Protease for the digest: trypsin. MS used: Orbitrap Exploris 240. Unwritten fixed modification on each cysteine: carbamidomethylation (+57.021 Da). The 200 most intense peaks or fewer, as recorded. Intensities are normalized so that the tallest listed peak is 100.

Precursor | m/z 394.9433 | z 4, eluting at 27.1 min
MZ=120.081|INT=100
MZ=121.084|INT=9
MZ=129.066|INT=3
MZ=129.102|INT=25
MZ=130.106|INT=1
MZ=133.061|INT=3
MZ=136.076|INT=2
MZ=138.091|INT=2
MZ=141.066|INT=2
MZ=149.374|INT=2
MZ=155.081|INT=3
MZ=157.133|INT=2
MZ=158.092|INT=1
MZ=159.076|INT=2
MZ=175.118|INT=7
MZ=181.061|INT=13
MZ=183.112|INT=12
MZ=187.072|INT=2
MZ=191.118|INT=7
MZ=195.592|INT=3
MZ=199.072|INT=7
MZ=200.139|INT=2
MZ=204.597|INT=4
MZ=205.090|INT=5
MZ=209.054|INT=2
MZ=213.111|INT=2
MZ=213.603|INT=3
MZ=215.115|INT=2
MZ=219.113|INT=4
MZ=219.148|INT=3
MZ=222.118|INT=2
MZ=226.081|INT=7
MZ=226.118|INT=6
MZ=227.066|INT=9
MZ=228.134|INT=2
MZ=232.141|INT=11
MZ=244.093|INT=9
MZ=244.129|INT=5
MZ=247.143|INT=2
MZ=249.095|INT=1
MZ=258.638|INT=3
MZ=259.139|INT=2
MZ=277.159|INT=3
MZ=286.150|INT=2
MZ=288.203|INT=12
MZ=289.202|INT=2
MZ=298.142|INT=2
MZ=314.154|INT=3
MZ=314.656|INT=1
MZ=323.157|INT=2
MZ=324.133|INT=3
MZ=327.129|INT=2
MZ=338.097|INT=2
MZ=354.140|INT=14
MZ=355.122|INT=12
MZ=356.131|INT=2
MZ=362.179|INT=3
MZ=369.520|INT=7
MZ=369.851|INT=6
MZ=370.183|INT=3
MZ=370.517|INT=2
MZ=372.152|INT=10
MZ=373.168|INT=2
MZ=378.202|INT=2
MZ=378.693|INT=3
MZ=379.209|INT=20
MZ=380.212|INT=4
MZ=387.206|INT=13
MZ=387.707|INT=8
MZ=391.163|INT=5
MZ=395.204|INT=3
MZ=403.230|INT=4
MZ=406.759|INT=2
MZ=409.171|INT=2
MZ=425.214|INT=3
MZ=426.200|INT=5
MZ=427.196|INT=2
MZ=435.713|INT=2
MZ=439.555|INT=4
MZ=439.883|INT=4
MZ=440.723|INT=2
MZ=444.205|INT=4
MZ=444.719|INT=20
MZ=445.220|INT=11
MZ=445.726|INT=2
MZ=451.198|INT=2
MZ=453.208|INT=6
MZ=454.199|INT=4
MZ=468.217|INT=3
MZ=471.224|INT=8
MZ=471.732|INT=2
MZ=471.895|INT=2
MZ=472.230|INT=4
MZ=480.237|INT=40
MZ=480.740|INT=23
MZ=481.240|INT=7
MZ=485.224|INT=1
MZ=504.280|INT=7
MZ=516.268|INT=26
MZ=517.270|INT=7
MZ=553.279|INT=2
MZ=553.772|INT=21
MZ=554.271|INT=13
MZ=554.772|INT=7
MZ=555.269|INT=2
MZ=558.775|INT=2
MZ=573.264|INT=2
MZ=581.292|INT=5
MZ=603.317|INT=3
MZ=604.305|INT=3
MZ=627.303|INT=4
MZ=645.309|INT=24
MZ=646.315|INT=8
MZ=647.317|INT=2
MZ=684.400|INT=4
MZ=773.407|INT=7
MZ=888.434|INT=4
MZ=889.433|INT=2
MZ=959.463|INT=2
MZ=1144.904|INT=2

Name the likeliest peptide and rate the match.
#1 QDQVFADKEHFGR (confidence 0.99)

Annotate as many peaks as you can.
120.081 [imm. F], 121.084 [imm. F isotope], 158.092 [y1-17], 159.076 [AD-28 internal], 175.118 [y1], 187.072 [AD internal], 191.118 [FA-28 internal], 200.139 [QV-28 internal], 215.115 [y2-17], 219.113 [FA internal], 219.148 [VF-28 internal], 226.081 [b2-18], 227.066 [b2-17], 228.134 [QV internal], 232.141 [y2], 244.093 [b2], 244.129 [DK internal], 247.143 [VF internal], 258.638 [y4^2+], 314.154 [y5-18^2+], 314.656 [y5-18^2+ isotope], 323.157 [y5^2+], 354.140 [b3-18], 355.122 [b3-17], 362.179 [y3-17], 369.520 [y9^3+], 369.851 [y9^3+ isotope], 370.183 [y9^3+ 2nd isotope], 370.517 [y9^3+ 3rd isotope], 372.152 [b3], 378.202 [y6-18^2+], 378.693 [y6-17^2+], 379.209 [y3], 380.212 [y3 isotope], 387.206 [y6^2+], 387.707 [y6^2+ isotope], 395.204 [KEH internal], 435.713 [y7-18^2+], 444.719 [y7^2+], 445.220 [y7^2+ isotope], 453.208 [b4-18], 454.199 [b4-17], 468.217 [b12^3+], 471.224 [b4], 472.230 [b4 isotope], 480.237 [y8^2+], 480.740 [y8^2+ isotope], 481.240 [y8^2+ 2nd isotope], 516.268 [y4], 517.270 [y4 isotope], 553.772 [y9^2+], 554.271 [y9^2+ isotope], 554.772 [y9^2+ 2nd isotope], 555.269 [y9^2+ 3rd isotope], 627.303 [y5-18], 645.309 [y5], 646.315 [y5 isotope], 647.317 [y5 2nd isotope], 773.407 [y6], 888.434 [y7], 889.433 [y7 isotope], 959.463 [y8]

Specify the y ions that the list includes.
y1, y2, y3, y4, y5, y6, y7, y8 and y9.